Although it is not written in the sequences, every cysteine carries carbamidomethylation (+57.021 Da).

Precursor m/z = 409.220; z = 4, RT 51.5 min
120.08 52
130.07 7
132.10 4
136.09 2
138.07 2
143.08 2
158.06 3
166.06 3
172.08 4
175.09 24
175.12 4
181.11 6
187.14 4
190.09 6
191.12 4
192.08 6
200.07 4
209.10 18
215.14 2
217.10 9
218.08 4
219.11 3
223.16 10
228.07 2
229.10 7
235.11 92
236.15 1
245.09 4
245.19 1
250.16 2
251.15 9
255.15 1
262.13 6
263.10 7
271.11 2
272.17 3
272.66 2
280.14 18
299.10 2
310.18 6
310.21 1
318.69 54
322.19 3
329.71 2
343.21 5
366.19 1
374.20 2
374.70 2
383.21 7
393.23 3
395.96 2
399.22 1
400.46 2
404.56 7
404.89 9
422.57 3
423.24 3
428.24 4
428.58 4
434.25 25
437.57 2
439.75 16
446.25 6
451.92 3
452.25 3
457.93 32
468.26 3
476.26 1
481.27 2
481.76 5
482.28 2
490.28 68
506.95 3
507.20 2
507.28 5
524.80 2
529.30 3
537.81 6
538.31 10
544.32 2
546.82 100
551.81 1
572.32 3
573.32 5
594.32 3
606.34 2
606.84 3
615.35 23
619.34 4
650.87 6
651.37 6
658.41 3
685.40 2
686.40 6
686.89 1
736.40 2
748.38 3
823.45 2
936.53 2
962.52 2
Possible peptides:
- DFAAHLTLEHRAPR (0.99)
Modifications: none
Formula: C72H112N24O20
Calculated mass: 1632.8485 Da
Intensity explained: 76%
Bonds covered: 13 of 13
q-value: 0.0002
Neutral mass: 1632.851 Da
Order not shown by the fragments: none
Peak labels: {"imm F": 120.08, "internal AA": 143.08, "y1": 175.12, "internal AH-CO": 181.11, "internal LT-CO": 187.14, "internal FA-CO": 191.12, "internal AH": 209.10, "internal LT": 215.14, "internal FA": 219.11, "internal HL-CO": 223.16, "a2": 235.11, "b2-H2O": 245.09, "y4^2": 250.16, "internal HL": 251.15, "y2-NH3": 255.15, "b2": 263.10, "y2": 272.17, "internal AAH": 280.14, "y5-NH3^2": 310.18, "y5^2": 318.69, "internal AHL": 322.19, "y3": 343.21, "y6-H2O^2": 374.20, "y6-NH3^2": 374.70, "y6^2": 383.21, "internal AAHL": 393.23, "internal AHLT": 423.24, "y11^3": 434.25, "y7^2": 439.75, "y12^3": 457.93, "y8-H2O^2": 481.27, "y8-NH3^2": 481.76, "y8^2": 490.28, "y13^3": 506.95, "y13^3 M+1": 507.28, "y9-H2O^2": 537.81, "y9-NH3^2": 538.31, "y9^2": 546.82, "y10-H2O^2": 606.34, "y10^2": 615.35, "y5-NH3": 619.34, "y11^2": 650.87, "y11^2 M+1": 651.37, "y6-NH3": 748.38, "y8-NH3": 962.52}

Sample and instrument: Digestion protease: Asp-N. The mass spectrometer used was Orbitrap Exploris 480, with HCD as the fragmentation method.